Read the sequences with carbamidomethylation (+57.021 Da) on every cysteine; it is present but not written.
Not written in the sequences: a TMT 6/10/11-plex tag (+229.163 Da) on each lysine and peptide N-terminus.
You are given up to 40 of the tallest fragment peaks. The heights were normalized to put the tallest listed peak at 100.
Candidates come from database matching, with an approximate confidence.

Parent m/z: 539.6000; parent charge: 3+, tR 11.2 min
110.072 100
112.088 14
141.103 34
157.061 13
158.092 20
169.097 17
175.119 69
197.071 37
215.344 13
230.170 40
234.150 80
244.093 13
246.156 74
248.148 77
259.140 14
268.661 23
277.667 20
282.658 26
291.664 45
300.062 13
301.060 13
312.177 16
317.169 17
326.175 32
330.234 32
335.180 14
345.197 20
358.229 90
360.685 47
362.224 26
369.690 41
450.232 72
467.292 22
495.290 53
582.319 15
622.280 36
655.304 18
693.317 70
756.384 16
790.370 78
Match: GAHSSSAPAGDSSTR, probability 99%
Formula: C61[13C]4H106N21[15N]O26; Calculated mass: 1615.7753 Da; Error: +1.8 ppm; Matched intensity: 71%; Taxon: Mus musculus; Stretches of unproven order: G1-A2, G10-D11, S12-T14
Interpreted peaks:
110.072 100 H immonium
112.088 14 R-NH3 immonium
141.103 34 AP-CO internal
157.061 13 n/a
158.092 20 y1-NH3
169.097 17 AP internal
175.119 69 y1
197.071 37 n/a
215.344 13 n/a
230.170 40 cleaved tag
234.150 80 n/a
244.093 13 AGD internal
246.156 74 n/a
248.148 77 b3^2+
259.140 14 y2-NH3
268.661 23 n/a
277.667 20 n/a
282.658 26 b4-H2O^2+
291.664 45 b4^2+
300.062 13 n/a
301.060 13 n/a
312.177 16 n/a
317.169 17 n/a
326.175 32 b5-H2O^2+
330.234 32 a2
335.180 14 b5^2+
345.197 20 n/a
358.229 90 b2
360.685 47 n/a
362.224 26 n/a
369.690 41 b6-H2O^2+
450.232 72 y4
467.292 22 a3
495.290 53 b3
582.319 15 b4
622.280 36 y6
655.304 18 n/a
693.317 70 y7
756.384 16 b6
790.370 78 y8

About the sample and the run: Biological source: Mus musculus. The sample: material: skeletal muscle. Protein cleavage by trypsin. MS used: Q Exactive HF.